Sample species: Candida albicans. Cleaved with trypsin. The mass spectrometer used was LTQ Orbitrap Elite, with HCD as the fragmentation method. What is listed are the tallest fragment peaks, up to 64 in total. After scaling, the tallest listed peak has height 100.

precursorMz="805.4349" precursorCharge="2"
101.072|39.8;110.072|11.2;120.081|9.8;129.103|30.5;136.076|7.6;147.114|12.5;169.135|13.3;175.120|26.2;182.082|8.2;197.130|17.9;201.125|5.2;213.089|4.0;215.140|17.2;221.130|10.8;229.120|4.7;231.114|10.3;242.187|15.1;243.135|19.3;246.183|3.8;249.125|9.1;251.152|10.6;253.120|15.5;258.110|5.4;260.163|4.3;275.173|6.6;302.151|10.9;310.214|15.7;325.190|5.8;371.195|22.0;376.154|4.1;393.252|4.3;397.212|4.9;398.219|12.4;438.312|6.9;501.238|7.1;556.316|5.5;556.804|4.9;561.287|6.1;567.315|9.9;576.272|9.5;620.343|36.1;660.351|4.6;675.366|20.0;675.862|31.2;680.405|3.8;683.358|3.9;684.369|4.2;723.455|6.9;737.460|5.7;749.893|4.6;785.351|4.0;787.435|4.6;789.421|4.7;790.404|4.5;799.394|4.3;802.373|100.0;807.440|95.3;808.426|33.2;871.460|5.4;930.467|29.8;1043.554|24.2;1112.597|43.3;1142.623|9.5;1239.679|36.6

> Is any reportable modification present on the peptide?
None.

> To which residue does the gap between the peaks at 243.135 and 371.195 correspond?
Difference 128.060, in line with glutamine (Q) (residue mass 128.059).

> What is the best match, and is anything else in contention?
LEQPVLKPESANER
How sure: high, 99%

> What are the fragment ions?
imm. Q at 101.072 | int. PV-CO at 169.135 | y1 at 175.120 | int. PV at 197.130 | a2 at 215.140 | int. LK at 242.187 | b2 at 243.135 | int. EQ at 258.110 | int. PVL at 310.214 | int. QPV at 325.190 | b3 at 371.195 | int. PVLK at 438.312 | b5 at 567.315 | y5 at 576.272 | y11²⁺ at 620.343 | y12-H2O²⁺ at 675.366 | y12-NH3²⁺ at 675.862 | b6 at 680.405 | y12²⁺ at 684.369 | y7-NH3 at 785.351 | y7 at 802.373 | y8 at 930.467 | y9 at 1043.554 | y10 at 1142.623 | y11 at 1239.679

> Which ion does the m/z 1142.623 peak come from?
The ion y10 gives the peak at m/z 1142.623; it corresponds to the last 10 residues (VLKPESANER), charge 1+.

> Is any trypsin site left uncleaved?
The peptide contains none.